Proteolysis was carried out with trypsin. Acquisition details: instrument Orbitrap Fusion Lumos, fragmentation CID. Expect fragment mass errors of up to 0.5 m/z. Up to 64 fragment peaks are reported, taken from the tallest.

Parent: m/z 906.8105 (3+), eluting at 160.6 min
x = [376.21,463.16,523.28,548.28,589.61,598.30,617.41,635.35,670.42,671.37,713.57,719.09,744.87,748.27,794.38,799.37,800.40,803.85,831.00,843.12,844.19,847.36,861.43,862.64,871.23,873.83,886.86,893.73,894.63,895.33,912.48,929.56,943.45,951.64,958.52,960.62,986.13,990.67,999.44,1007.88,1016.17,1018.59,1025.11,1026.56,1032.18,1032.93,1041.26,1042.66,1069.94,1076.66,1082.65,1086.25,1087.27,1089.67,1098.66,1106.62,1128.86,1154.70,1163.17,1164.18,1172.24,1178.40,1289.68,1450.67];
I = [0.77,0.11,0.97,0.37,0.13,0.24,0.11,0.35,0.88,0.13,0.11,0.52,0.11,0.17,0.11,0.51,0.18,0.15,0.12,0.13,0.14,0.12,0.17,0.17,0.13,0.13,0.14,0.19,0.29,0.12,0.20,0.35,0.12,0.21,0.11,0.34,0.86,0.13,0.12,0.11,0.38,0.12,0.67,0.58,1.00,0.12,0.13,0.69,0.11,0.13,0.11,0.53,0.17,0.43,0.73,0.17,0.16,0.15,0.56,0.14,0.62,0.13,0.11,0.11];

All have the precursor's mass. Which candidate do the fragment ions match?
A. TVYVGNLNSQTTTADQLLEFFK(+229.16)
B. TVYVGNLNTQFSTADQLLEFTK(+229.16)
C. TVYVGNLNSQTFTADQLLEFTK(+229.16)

Answer: A

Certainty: near certain, 99%
Explained peaks:
376.21 y1
463.16 b4
523.28 y2
670.42 y3
671.37 y3 M+1
799.37 y4
800.40 y4 M+1
847.36 b16²⁺
861.43 b8
912.48 y5
929.56 y14²⁺
951.64 b18-H2O²⁺
960.62 b18²⁺
1016.17 b19-H2O²⁺
1025.11 b19²⁺
1089.67 b20-H2O²⁺
1098.66 b20²⁺
1128.86 y18²⁺
1163.17 b21-H2O²⁺
1172.24 b21²⁺
1178.40 y19²⁺
1450.67 b14